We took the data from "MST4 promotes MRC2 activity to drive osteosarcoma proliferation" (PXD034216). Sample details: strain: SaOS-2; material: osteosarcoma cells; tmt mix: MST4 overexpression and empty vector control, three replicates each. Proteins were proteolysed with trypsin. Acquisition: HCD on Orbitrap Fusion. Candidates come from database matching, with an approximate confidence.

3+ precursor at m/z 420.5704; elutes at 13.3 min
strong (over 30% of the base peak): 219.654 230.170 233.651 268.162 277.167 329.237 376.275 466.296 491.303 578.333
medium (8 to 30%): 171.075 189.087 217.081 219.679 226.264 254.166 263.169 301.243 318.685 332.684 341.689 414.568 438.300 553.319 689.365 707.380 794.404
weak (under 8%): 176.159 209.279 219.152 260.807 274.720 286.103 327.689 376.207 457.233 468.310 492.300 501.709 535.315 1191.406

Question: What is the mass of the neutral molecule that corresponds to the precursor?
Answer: The calculation (m/z − 1.00728) × 3 returns 1258.689 Da.

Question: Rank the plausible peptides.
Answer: (tmt)-VHSESDK(tmt)
Confidence: high, 99%

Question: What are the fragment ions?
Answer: int SE-CO = 189.087, int SE = 217.081, tag ion = 230.170, b2²⁺ = 233.651, b3-H2O²⁺ = 268.162, b3²⁺ = 277.167, a1 = 301.243, b1 = 329.237, b4-H2O²⁺ = 332.684, b4²⁺ = 341.689, y1 = 376.275, p-H2O³⁺ = 414.568, a2 = 438.300, y6-H2O²⁺ = 457.233, b2 = 466.296, y2 = 491.303, b3-H2O = 535.315, y3 = 578.333, y4-H2O = 689.365, y4 = 707.380, y5 = 794.404